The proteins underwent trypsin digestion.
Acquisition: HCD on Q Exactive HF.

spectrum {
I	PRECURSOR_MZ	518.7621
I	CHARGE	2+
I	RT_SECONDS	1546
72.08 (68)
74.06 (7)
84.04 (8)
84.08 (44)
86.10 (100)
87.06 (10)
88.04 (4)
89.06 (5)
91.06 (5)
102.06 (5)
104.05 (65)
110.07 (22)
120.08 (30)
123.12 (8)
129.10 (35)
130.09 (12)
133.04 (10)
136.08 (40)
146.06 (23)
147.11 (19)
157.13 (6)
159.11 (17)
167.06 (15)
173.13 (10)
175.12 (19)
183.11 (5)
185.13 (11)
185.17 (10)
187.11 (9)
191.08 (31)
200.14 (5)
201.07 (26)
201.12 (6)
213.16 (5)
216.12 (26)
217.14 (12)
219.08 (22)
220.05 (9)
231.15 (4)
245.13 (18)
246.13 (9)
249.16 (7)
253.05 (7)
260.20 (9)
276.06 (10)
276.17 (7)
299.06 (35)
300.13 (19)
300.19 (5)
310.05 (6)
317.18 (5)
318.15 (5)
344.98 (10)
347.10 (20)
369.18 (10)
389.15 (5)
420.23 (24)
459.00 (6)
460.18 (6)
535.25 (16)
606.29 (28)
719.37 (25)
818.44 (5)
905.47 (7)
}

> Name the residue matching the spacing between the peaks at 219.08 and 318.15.
The residue mass of valine (V) is 99.07, which matches the gap of 99.07.

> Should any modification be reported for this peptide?
Yes, record carbamidomethylation on C7.

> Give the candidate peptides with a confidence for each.
MSVLADC[Carbamidomethyl]LK - 0.99

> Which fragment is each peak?
86.10 → imm. L/I
72.08 → imm. V
104.05 → imm. M
84.08 → imm. K-NH3
129.10 → y1-H2O
191.08 → a2
606.29 → y5
201.07 → b2-H2O
719.37 → y6
420.23 → y3
219.08 → b2
347.10 → internal ADC[Carbamidomethyl]
147.11 → y1
159.11 → internal SV-CO
535.25 → y4
130.09 → y1-NH3
185.13 → internal LA
133.04 → imm. C(cam)
276.06 → internal DC[Carbamidomethyl]
185.17 → internal VL-CO
260.20 → y2
187.11 → internal SV
905.47 → y8
460.18 → internal LADC[Carbamidomethyl]
157.13 → internal LA-CO
318.15 → b3
300.19 → internal SVL
818.44 → y7
389.15 → internal DC[Carbamidomethyl]L
213.16 → internal VL
88.04 → imm. D

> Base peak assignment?
The ion imm. L/I accounts for m/z 86.10: the immonium ion of leucine or isoleucine.

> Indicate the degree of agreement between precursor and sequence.
Calculated m/z: 518.7619; error: +0.3 ppm.

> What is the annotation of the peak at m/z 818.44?
Peak m/z 818.44 -> y7: the last 7 residues (VLADCLK), charge 1+.

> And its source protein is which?
40S ribosomal protein S15A, putative (PF3D7_0316800, O77395), residues 4 to 12.